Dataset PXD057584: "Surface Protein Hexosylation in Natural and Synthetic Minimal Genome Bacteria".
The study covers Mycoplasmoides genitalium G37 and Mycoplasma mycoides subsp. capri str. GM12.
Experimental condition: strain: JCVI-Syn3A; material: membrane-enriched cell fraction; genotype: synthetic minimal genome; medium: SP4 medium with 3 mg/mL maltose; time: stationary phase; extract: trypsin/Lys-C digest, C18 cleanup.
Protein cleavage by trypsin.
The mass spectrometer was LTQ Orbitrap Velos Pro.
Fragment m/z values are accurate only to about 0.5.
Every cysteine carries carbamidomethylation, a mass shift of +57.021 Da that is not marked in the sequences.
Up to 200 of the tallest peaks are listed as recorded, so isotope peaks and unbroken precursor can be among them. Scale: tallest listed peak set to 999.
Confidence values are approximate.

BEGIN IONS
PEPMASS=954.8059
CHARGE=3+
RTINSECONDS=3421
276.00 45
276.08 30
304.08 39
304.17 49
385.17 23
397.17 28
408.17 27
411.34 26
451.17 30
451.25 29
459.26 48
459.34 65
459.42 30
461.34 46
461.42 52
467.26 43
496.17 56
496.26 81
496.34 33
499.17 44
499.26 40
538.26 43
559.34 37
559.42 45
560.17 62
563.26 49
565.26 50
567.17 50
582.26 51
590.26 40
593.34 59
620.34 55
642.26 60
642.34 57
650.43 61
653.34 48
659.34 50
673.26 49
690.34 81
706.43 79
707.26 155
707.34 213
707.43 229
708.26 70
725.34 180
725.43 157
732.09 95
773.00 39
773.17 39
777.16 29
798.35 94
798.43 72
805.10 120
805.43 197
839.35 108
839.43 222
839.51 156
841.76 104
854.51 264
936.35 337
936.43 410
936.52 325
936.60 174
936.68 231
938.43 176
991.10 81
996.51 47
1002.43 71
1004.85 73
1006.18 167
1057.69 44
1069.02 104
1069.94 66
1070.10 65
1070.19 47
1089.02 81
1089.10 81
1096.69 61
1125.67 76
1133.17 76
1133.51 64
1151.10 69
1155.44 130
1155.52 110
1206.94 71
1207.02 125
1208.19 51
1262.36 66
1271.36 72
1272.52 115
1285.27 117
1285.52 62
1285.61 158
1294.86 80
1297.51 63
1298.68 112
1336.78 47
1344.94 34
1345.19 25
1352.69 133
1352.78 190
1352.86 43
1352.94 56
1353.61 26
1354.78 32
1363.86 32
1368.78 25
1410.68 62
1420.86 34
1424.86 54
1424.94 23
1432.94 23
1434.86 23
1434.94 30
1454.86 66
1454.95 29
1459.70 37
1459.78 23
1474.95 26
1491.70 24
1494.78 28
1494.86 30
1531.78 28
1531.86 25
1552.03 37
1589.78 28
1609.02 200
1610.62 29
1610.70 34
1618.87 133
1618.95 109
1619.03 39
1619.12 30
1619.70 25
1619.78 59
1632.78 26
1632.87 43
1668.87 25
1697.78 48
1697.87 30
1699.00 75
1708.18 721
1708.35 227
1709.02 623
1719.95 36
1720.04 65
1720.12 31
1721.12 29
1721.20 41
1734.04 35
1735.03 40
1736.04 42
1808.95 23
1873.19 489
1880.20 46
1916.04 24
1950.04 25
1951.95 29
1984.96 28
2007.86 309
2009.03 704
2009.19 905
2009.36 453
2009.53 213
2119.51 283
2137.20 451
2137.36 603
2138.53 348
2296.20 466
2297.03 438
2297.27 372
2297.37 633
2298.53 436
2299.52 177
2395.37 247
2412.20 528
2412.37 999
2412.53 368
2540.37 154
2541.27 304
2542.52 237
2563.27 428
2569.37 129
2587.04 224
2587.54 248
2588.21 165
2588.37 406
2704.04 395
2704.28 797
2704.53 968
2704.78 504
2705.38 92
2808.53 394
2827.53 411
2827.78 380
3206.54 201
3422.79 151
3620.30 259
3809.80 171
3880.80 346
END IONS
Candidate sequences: not identified
Observed mass: 2861.396 Da